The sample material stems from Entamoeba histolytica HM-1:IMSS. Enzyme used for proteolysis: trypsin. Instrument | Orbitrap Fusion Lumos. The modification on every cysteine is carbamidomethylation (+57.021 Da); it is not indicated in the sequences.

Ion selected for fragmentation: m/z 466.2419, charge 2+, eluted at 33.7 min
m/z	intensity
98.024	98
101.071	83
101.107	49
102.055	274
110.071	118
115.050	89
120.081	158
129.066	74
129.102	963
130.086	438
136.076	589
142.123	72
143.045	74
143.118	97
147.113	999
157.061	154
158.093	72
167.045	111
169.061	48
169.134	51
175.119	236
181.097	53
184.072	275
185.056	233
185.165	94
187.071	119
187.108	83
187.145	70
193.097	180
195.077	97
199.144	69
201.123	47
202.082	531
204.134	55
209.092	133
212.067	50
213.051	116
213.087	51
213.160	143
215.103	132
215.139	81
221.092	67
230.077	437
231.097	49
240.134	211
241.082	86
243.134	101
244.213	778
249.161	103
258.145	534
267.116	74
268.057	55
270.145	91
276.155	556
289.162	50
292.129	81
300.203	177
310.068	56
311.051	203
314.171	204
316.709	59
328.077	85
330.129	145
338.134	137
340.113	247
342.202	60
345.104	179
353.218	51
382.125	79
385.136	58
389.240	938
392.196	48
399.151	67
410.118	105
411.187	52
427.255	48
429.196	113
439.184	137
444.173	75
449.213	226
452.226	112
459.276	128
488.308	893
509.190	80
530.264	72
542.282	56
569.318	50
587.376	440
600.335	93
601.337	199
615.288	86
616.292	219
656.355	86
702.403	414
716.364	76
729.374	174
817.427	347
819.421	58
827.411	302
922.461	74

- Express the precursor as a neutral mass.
  930.469 Da [(m/z − 1.00728) × 2].

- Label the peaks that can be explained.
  {"K immonium": 101.107, "E immonium": 102.055, "y1-H2O": 129.102, "y1-NH3": 130.086, "y1": 147.113, "a2": 202.082, "b2-H2O": 212.067, "b2-NH3": 213.051, "b2": 230.077, "y2-H2O": 258.145, "y2": 276.155, "internal-DVV": 314.171, "b3-NH3": 328.077, "internal-DDV": 330.129, "internal-VLE": 342.202, "b3": 345.104, "y3": 389.240, "internal-DVVL": 427.255, "internal-DDVV": 429.196, "b4": 444.173, "y4": 488.308, "y5": 587.376, "y6": 702.403, "y7": 817.427}

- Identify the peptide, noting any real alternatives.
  {"NDDVVLEK": 0.99}

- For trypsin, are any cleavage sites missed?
  No site was missed.

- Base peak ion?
  m/z 147.113: y1, the last residue (K), charge 1+.

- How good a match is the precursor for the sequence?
  +3.7 ppm, based on a calculated m/z of 466.2402.